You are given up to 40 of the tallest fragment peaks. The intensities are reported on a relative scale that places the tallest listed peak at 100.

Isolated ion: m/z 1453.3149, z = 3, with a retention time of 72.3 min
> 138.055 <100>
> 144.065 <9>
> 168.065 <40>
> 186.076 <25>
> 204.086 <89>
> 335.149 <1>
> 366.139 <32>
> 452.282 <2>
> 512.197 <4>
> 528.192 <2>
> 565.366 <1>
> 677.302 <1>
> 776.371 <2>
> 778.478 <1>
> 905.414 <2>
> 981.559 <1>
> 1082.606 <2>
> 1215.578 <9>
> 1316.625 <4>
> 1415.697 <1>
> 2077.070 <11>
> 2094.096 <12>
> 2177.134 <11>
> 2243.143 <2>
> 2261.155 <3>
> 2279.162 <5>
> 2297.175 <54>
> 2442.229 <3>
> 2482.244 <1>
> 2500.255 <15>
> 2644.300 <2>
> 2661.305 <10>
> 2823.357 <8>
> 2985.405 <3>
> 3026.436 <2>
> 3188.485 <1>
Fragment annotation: 138.055 is ox HexNAc fragment, 144.065 is ox HexNAc fragment, 168.065 is ox HexNAc-2H2O, 186.076 is ox HexNAc-H2O, 204.086 is ox HexNAc, 335.149 is y2, 366.139 is ox HexHexNAc, 452.282 is b1, 512.197 is ox HexHexNAcFuc, 528.192 is ox Hex2HexNAc, 565.366 is b2, 677.302 is y5, 776.371 is y6, 778.478 is b4, 905.414 is y7, 1215.578 is y10, 1316.625 is y11, 1415.697 is y12, 2094.096 is Y0, 2297.175 is Y1, 2500.255 is Y2
Best match: [+304.2071]-FLNVTPNVEVNVEC[+57.0215]R with an N-glycan of about 2264 Da, composition not settled - fairly confident, 90%

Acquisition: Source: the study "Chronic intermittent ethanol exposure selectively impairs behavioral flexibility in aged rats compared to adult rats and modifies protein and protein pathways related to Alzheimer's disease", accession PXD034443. The biological material was derived from Rattus norvegicus. Conditions of this sample: material: hippocampus; time: aged (70 weeks old at start); tmt mix: ethanol gavage and water gavage rats; fraction: 1. Cleavage enzyme: trypsin. Which instrument? Q Exactive HF.